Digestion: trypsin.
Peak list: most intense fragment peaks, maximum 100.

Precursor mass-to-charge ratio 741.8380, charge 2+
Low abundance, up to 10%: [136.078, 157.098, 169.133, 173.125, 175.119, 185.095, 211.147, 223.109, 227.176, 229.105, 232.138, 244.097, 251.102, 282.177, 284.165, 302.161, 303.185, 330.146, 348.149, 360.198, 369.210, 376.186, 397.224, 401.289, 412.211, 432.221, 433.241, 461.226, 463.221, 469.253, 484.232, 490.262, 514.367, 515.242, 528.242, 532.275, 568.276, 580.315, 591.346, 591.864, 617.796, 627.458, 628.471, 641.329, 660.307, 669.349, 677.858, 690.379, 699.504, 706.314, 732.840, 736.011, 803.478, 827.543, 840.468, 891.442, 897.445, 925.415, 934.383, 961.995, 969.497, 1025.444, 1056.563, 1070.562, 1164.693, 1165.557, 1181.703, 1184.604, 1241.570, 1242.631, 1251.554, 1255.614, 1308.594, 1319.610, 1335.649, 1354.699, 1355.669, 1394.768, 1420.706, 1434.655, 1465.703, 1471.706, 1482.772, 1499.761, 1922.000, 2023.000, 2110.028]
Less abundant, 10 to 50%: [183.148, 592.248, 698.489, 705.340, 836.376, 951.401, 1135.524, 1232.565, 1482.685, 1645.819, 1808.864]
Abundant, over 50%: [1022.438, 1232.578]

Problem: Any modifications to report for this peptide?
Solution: Yes. Modification list: carbamidomethylation on C9.

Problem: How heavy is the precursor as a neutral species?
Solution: Mass (neutral) 1481.661 Da, computed as (m/z − 1.00728) × 2.

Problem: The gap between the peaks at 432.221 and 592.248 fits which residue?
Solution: The spacing of 160.027 matches cysteine (C) with carbamidomethylation, whose residue mass is 160.031.

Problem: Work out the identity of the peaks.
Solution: y1 = 175.119, y2 = 232.138, y4 = 432.221, y5 = 592.248, y6 = 705.340, y7 = 836.376, y8 = 951.401, y9 = 1022.438, y10 = 1135.524, y10 2+ = 568.276, y11 = 1232.578, y12 = 1319.610, y12 2+ = 660.307, b2 = 251.102, b3 = 348.149, b5 = 532.275, b8 = 891.442, b11 = 1251.554, y8-NH3 = 934.383, b3-H2O = 330.146, a2 = 223.109, prec-H2O 2+ = 732.840, prec = 1482.685, SP-CO internal = 157.098, PI-CO internal = 183.148, SP internal = 185.095, PI internal = 211.147, PIA internal = 282.177, SPIA internal = 369.210, PIADM internal = 528.242, PIADML internal = 641.329, imm. Y = 136.078

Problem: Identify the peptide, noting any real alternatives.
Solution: {"YSPIADMLC[Carbamidomethyl]EAGR": "99%"}

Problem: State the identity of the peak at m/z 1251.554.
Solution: m/z 1251.554 corresponds to b11, i.e. the first 11 residues (YSPIADMLCEA), charge 1+.

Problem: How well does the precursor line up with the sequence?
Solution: The calculated m/z comes out at 741.8394, for an error of -1.9 ppm.